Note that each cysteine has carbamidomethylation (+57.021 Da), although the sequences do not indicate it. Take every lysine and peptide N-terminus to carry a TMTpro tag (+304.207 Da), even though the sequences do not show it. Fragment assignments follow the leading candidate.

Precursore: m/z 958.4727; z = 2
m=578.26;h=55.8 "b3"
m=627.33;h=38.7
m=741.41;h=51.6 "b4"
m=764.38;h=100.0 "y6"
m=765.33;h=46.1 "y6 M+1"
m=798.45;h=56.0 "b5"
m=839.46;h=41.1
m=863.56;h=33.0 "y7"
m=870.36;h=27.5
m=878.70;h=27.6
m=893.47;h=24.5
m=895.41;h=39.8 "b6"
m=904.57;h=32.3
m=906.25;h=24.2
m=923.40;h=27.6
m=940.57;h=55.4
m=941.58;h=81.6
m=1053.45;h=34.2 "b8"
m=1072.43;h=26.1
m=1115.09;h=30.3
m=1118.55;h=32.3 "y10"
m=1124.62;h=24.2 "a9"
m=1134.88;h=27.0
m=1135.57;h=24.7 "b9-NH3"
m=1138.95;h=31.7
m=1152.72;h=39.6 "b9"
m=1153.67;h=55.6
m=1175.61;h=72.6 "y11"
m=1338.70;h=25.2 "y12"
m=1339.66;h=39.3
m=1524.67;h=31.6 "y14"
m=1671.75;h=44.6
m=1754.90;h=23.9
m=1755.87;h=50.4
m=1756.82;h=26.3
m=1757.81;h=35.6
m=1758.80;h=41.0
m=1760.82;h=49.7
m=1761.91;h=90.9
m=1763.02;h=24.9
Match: SGEYGPASVPEYEAR
Match confidence: secure
Modifications: only the fixed ones
Formula: C78[13C]7H127N19[15N]2O29
Calculated monoisotopic mass: 1914.9284 Da
Precursor error: +1.3 ppm
Cleavages seen: 7 of 14
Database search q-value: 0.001
Protein: Soluble lamin-associated protein of 75 kDa (FAM169A, Q9Y6X4)
Location: 278-292
Precursor neutral mass: 1914.931 Da
Specificity: one end was not made by the enzyme
Order taken from the database: G2-E3, A7-S8, P10-R15

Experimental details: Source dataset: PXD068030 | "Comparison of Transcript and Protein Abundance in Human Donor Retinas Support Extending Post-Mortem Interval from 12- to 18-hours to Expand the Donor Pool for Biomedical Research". The sample is from Homo sapiens. The peptides result from digestion with trypsin. Recorded with CID fragmentation (instrument: Orbitrap Eclipse). Fragment tolerance: 0.5 m/z.